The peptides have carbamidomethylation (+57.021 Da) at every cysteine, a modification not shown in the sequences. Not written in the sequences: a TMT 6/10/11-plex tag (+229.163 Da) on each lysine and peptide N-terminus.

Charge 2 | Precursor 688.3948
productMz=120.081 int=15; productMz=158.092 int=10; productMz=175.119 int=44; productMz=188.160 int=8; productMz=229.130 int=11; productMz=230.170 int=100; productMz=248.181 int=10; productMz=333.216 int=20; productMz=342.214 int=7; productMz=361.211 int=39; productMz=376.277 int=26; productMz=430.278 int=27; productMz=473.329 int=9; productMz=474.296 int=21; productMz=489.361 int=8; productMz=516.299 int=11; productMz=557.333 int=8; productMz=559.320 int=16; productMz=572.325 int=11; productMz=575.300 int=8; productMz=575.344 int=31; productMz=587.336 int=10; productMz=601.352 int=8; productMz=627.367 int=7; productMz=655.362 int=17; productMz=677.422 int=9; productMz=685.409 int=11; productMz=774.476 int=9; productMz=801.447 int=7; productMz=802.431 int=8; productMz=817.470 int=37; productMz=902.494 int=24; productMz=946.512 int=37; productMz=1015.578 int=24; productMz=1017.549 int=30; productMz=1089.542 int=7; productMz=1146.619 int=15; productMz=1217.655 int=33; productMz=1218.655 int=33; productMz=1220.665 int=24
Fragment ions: y1-17 158.092, y1 175.119, y2-17 229.130, intact tag 230.170, a1 333.216, y3-17 342.214, b1 361.211, y4 430.278, b2 474.296, b3-18 557.333, y5 559.320, b3 575.344, y7 801.447, b5 817.470, y8 902.494, b6 946.512, y9 1015.578, b7 1017.549
Candidate: MITIEEALAR
Match probability: 99%
Other candidates: none found
Modifications: only the fixed ones | Formula: C57[13C]4H107N14[15N]O18S | Calculated monoisotopic mass: 1374.7744 Da | Mass error: +0.5 ppm | Intensity explained: 62% | Bonds covered: 7 of 9 | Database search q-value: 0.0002 | Organism: Rattus norvegicus | Order not fixed by the main ion series: I4-E5, L8-A9

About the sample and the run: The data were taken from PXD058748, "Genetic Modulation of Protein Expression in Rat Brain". The biological material was derived from Rattus norvegicus. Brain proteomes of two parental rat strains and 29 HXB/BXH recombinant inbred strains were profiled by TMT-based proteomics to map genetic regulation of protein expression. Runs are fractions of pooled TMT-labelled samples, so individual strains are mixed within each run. The digesting enzyme was trypsin. The measurements used Orbitrap Fusion as the mass spectrometer and HCD for fragmentation.